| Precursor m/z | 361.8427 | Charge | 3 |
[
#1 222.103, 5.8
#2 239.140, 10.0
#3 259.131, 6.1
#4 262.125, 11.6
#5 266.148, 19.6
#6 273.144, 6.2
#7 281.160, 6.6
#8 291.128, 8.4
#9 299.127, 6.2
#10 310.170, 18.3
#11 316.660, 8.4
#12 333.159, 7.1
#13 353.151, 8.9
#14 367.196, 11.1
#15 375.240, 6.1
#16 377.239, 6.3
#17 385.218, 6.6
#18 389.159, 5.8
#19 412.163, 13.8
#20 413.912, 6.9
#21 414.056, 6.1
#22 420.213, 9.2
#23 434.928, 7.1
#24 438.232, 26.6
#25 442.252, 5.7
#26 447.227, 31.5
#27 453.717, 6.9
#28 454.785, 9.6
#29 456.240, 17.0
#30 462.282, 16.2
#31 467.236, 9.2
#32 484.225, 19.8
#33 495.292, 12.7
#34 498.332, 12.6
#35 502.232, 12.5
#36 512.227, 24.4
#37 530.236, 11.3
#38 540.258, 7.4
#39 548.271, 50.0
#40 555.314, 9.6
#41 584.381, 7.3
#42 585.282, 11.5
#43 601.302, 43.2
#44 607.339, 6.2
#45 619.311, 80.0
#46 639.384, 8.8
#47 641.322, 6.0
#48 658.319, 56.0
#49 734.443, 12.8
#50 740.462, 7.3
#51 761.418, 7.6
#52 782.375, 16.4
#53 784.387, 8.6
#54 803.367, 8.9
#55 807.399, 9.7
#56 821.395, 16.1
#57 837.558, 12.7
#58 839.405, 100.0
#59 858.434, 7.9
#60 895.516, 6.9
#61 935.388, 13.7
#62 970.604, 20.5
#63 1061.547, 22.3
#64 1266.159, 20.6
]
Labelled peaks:
y2: 310.170
y3: 447.227
y4: 548.271
y5: 619.311
y6: 782.375
y7: 839.405
y7 2+: 420.213
y5-H2O: 601.302
y7-H2O: 821.395
Leading candidate: LMGYATHKY (confidence 0.99)
Mods: none
Explained intensity: 37%
Source protein: Interferon alpha-inducible protein 6 (IFI6, P09912)
Observed mass: 1082.506 Da
Order taken from the database: L1-M2, K8-Y9

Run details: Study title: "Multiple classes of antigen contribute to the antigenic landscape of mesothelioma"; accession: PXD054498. The sample under study is from Homo sapiens. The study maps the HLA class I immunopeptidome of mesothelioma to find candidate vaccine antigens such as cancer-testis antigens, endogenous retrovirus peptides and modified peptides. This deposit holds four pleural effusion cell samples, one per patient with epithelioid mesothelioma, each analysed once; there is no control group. Sample details: material: pleural effusion cells; clinical group: epithelioid malignant pleural mesothelioma; extract: HLA class I peptides (W6/32 immunoprecipitation). No protease step here; the peptides were measured undigested. MS instrument: Bruker Daltonics timsTOF series.